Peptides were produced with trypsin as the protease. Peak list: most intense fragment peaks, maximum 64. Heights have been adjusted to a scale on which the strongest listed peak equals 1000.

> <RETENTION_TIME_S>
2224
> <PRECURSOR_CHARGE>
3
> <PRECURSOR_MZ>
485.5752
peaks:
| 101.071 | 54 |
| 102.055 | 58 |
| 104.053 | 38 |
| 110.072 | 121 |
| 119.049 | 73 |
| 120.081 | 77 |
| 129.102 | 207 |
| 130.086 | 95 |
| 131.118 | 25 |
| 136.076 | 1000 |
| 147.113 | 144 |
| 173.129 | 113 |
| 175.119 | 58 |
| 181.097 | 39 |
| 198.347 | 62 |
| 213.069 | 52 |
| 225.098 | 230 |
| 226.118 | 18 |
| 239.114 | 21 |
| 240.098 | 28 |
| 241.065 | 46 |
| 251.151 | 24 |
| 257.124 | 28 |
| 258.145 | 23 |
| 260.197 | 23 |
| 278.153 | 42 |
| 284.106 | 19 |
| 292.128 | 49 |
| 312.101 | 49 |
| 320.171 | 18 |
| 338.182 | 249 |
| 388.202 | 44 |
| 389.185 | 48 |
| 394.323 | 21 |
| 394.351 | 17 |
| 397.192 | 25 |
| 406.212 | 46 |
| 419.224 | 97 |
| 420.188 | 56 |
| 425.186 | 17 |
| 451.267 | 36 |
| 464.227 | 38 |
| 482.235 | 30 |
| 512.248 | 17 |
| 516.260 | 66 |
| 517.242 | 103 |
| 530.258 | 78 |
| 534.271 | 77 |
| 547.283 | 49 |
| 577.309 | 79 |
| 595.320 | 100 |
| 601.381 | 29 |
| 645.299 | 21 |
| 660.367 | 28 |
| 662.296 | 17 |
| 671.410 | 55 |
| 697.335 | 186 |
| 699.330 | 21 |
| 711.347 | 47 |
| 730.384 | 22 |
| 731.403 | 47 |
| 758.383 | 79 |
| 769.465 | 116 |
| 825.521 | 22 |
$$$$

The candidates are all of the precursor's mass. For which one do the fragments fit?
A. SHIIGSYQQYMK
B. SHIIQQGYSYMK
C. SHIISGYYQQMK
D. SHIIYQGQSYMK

It's C: SHIISGYYQQMK. Matched b and y ions: 8 for A, 5 for B, 10 for C and 5 for D.

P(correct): 99%
Identified fragments:
136.076: immonium Y
338.182: b3
225.098: b2
129.102: y1-H2O
697.335: y5
147.113: y1
110.072: immonium H
517.242: y4-NH3
595.320: b6
130.086: y1-NH3
758.383: b7
577.309: b6-H2O
534.271: y4
516.260: y4-H2O
420.188: int YQQ
101.071: immonium Q
292.128: int YQ
389.185: y3-NH3
406.212: y3
388.202: y3-H2O
278.153: y2
104.053: immonium M
451.267: b4
257.124: int QQ
251.151: int HI
258.145: int ISG
730.384: a7
320.171: b3-H2O